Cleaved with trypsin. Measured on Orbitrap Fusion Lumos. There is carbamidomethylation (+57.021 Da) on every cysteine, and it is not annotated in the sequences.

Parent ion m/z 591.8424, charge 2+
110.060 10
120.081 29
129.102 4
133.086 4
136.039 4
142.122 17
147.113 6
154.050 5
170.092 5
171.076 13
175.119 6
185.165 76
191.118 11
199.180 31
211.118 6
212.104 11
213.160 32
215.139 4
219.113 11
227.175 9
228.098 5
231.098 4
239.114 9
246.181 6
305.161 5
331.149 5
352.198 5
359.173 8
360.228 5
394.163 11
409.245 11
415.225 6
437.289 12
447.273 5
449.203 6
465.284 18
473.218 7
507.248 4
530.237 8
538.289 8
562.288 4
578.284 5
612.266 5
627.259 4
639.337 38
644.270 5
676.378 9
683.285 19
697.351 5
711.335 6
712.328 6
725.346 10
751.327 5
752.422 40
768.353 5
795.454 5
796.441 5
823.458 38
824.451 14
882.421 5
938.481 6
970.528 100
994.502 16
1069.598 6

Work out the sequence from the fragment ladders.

The precursor ion at m/z 591.8424 carries charge 2+, so its neutral mass is 1181.670 Da.

y ions: C-terminus first, starting mass water plus a proton (19.018):
y1 147.113: +128.095 = K
y2 246.181: +99.068 = V
y3 409.245: +163.064 = Y
y4 538.289: +129.044 = E
y5 639.337: +101.048 = T
y6 752.422: +113.085 = L/I
y7 823.458: +71.036 = A
y8 970.528: +147.070 = F
y9 1069.598: +99.070 = V
Difference between MH+ and the last y ion: 113.08 = L/I

Take a proton (1.007) as the start and read the b series from the N-terminus:
b2 213.160: +212.153 = perhaps L/I + V (order unknown)
b3 360.228: +147.068 = F

The peptide LVFAITEYVK is the match, with a theoretical mass of 1181.670 Da. These steps cannot tell L from I.

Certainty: 99%
Assignments:
y8: 970.528
a2: 185.165
y6: 752.422
y7: 823.458
y5: 639.337
b2: 213.160
immonium F: 120.081
int. TEY: 394.163
y3: 409.245
int. FA-CO: 191.118
int. FA: 219.113
y4: 538.289
y2: 246.181
y9: 1069.598
y1: 147.113
b3: 360.228
int. IT: 215.139
int. ITEY: 507.248
int. TE: 231.098
y1-H2O: 129.102